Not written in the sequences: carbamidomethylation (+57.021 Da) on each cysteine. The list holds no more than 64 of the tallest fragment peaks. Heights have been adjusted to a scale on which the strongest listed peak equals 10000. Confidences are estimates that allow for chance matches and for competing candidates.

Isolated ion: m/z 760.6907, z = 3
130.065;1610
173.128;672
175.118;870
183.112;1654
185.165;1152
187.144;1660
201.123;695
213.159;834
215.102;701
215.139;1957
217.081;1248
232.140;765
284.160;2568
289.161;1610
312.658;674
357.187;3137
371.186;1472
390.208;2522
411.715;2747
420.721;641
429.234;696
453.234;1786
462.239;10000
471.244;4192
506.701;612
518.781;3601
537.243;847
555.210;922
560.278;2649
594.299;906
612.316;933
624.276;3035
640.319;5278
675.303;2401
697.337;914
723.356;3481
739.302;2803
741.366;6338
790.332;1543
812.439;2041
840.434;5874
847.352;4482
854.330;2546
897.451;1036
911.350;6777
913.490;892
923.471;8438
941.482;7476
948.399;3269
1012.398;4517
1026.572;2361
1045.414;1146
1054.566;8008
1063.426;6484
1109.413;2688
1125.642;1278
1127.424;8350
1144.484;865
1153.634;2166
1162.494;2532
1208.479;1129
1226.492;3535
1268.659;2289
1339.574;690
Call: RAEPWTVTLVDTGDDSM[Oxidation]TGGR
Probability correct: 0.99
Other possibilities: nothing close
Modified residues: oxidation on M17
Calculated monoisotopic mass: 2279.0488 Da
Precursor error: +0.6 ppm
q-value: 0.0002
Fragment assignments:
mz,ion
175.12,y1 +R
232.14,y2 +G
289.16,y3 +G
390.21,y4 +T
537.24,y5 +M[Oxidation]
624.28,y6 +S
739.30,y7 +D
854.33,y8 +D
911.35,y9 +G
1012.40,y10 +T
506.70,y10^2+
1127.42,y11 +D
1226.49,y12 +V
1339.57,y13 +L
357.19,b3 +RAE
640.32,b5 +PW
741.37,b6 +T
371.19,b6^2+
840.43,b7 +V
420.72,b7^2+
941.48,b8 +T
471.24,b8^2+
1054.57,b9 +L
1153.63,b10 +V
1268.66,b11 +D
560.28,y6-64
675.30,y7-64
790.33,y8-64
847.35,y9-64
948.40,y10-64
1063.43,y11-64
1109.41,y11-18
555.21,y11-18^2+
1162.49,y12-64
1208.48,y12-18
723.36,b6-18
411.72,b7-18^2+
923.47,b8-18
462.24,b8-18^2+
518.78,b9-18^2+
812.44,a7
913.49,a8
1026.57,a9
1125.64,a10
173.13,internal TV-28
183.11,internal TV-18
185.17,internal LV-28
187.14,internal TL-28
201.12,internal TV
213.16,internal LV
215.10,internal VD
215.14,internal TL
217.08,internal DT
429.23,internal TLVD

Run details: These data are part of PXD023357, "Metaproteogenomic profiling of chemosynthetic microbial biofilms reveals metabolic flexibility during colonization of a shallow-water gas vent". Sample conditions: organism: microbial mat metagenome (Epsilon- and Gammaproteobacteria); material: filamentous microbial biofilm; setting: shallow-water marine gas vent, about 3 m depth; extract: total protein, Laemmli buffer and urea, in-gel trypsin digest; method: label-free nanoLC-MS/MS, C18, Q Exactive HF, data-dependent acquisition. Digestion protease: trypsin.